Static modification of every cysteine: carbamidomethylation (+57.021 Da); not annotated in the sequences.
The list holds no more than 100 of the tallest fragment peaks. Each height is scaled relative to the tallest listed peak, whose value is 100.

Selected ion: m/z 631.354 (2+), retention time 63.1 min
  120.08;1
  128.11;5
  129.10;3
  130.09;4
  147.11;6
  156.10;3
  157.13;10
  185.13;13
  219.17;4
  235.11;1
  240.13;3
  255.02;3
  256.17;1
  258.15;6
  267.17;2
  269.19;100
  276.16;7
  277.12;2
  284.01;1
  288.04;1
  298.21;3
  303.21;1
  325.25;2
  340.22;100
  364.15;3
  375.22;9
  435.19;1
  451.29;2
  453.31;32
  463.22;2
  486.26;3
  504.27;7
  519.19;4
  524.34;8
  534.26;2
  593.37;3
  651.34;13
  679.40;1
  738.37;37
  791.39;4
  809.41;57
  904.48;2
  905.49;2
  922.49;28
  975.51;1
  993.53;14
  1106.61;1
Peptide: [Acetyl]-ILALASFEVEK
Estimated probability: 99%
Close rivals: none
Mods: acetylation on the N-terminus
Theoretical neutral mass: 1260.6966 Da
Share of listed intensity explained: 95%
Organism: Homo sapiens
Measured neutral mass: 1260.693 Da
Peak identities: 120.08 = imm(F), 128.11 = a1, 129.10 = y1-H2O, 130.09 = y1-NH3, 147.11 = y1, 156.10 = b1, 157.13 = LA-CO internal, 185.13 = LA internal, 235.11 = SF internal, 256.17 = ALA internal, 258.15 = y2-H2O, 269.19 = b2, 276.16 = y2, 277.12 = FE internal, 298.21 = LAL internal, 340.22 = b3, 364.15 = SFE internal, 375.22 = y3, 435.19 = ASFE internal, 453.31 = b4, 463.22 = SFEV internal, 486.26 = y4-H2O, 504.27 = y4, 524.34 = b5, 593.37 = b6-H2O, 651.34 = y5, 738.37 = y6, 791.39 = y7-H2O, 809.41 = y7, 904.48 = y8-H2O, 905.49 = y8-H2O isotope, 922.49 = y8, 975.51 = y9-H2O, 993.53 = y9, 1106.61 = y10

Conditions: In terms of species, the sample is from Homo sapiens. Proteins were digested with trypsin. These are HCD spectra.